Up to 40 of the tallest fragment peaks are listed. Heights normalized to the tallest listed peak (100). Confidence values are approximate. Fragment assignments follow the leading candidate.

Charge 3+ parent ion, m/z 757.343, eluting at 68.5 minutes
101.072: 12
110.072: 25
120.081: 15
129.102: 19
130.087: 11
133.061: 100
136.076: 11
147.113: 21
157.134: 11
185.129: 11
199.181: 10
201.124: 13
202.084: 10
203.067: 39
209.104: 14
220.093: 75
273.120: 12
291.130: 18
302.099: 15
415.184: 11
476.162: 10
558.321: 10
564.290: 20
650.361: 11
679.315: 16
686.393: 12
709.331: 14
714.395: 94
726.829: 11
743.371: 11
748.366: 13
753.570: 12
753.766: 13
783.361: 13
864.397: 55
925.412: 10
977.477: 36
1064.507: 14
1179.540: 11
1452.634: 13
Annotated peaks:
133.061	y1+
220.093	y2+
291.130	y3+
209.104	b2+
564.290	b5+
679.315	b6+
864.397	b8+
977.477	b9+
1064.507	b10+
1179.540	b11+
1452.634	b14+
783.361	b15++
202.084	y2-H2O+
203.067	y2-NH3+
273.120	y3-H2O+
157.134	IA-CO internal
185.129	IA internal
201.124	LS internal
302.099	GED internal
415.184	DLGE internal
101.072	immonium Q
110.072	immonium H
ID: AHNLQDGQLSDTGDLGEDIASN
Reliability: 0.99
Other possibilities: nothing close
Mods: none
Molecular formula: C91H144N28O40
Calculated monoisotopic mass: 2269.0095 Da
Explained intensity: 64%
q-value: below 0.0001
Order not shown by the fragments: A1-H2, N3-Q5, G7-Q8, T12-D14, G16-I19

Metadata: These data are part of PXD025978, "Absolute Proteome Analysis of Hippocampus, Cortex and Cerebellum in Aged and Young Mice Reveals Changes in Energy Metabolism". Sample: Mus musculus. Recorded for this sample: strain: C57BL/10J; extract: SDS lysate, MED FASP LysC and trypsin digest. The digestion used trypsin. Fragment spectra were generated by HCD and measured on Q Exactive HF.